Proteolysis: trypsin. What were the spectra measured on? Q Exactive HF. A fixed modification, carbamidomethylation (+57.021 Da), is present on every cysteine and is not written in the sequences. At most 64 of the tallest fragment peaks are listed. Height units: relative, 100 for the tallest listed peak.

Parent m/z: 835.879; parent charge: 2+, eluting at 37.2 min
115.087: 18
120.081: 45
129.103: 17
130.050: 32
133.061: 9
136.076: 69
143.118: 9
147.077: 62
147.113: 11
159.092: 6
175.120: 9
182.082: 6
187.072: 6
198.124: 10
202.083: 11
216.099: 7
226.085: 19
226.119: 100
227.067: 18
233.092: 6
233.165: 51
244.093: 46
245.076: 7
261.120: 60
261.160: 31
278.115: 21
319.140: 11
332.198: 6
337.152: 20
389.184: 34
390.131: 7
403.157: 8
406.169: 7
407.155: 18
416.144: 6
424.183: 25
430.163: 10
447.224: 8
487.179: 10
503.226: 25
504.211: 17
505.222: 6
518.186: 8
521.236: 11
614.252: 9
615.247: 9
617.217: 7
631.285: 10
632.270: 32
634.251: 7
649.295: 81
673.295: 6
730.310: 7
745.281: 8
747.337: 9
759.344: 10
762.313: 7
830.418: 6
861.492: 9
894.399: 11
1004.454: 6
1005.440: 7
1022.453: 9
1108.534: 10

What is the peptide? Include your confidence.
FIADENGFQPQYNQ, 99%

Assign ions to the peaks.
120.081 → imm. F
130.050 → y1-NH3
136.076 → imm. Y
147.077 → y1
187.072 → internal-AD
198.124 → internal-QP-CO
226.119 → internal-QP
227.067 → internal-DE-H2O
233.165 → a2
244.093 → y2-NH3
245.076 → internal-DE
261.120 → y2
261.160 → b2
278.115 → internal-YN
319.140 → internal-NGF
332.198 → b3
389.184 → internal-PQY
407.155 → y3-NH3
416.144 → internal-DENG
424.183 → y3
447.224 → b4
503.226 → internal-PQYN
632.270 → y5-NH3
649.295 → y5
730.310 → b7-NH3
747.337 → b7
894.399 → b8
1004.454 → b9-H2O
1005.440 → b9-NH3
1022.453 → b9

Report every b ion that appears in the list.
b2, b3, b4, b7, b8 and b9.